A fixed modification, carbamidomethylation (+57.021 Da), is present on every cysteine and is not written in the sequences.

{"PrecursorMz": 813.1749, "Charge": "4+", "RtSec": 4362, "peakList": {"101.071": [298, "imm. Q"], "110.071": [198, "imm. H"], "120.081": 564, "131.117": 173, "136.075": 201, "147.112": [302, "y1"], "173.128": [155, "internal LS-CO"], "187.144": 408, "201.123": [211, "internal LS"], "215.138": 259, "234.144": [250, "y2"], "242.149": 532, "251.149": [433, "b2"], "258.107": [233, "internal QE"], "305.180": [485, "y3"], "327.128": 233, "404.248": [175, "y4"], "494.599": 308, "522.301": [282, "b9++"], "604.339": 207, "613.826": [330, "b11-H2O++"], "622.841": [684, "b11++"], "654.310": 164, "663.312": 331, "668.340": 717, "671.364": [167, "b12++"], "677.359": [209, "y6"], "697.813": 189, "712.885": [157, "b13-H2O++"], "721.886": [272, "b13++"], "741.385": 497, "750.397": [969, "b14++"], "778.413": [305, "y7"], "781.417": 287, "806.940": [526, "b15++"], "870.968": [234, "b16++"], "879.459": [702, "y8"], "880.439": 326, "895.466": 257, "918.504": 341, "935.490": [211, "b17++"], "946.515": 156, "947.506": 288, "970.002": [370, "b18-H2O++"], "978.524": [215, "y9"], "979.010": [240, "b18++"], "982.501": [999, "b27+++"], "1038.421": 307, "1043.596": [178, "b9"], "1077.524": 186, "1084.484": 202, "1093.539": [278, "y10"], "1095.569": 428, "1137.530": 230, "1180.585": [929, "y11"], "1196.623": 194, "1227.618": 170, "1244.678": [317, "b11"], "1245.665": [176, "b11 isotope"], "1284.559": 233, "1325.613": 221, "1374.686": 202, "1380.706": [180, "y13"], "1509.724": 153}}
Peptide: HLSRPEPLLSNPTGLQESISDVTTCLVASK
Confidence in the match: 0.99
Alternatives: none found
PTMs: only the fixed ones
Elemental formula: C139H233N39O48S
Monoisotopic mass: 3248.6711 Da
Bonds covered: 20 of 29
From protein: Potassium voltage-gated channel subfamily KQT member 5 (Kcnq5, Q9JK45)
Location: 760-789
Precursor neutral mass: 3248.670 Da
Further peaks fit a co-eluting peptide: LQPHEFQGGTFTISNLGM[+15.9949]FGIK/3 at m/z 813.41, with b2 242.149, y6 668.340, y7 781.417, b7 880.439, y8 895.466, y10 1095.569, y11 1196.623

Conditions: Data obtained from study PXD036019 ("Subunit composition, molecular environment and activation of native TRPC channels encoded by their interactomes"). Organisms in this study: Mus musculus and Rattus norvegicus. Sample conditions: material: brain plasma membrane-enriched fraction; genotype: TRPC1 knockout; treatment: affinity purification with anti-TRPC1 antibodies (1A+1B); extract: solubilised in ComplexioLyte CL-91. Proteolytic enzyme: trypsin.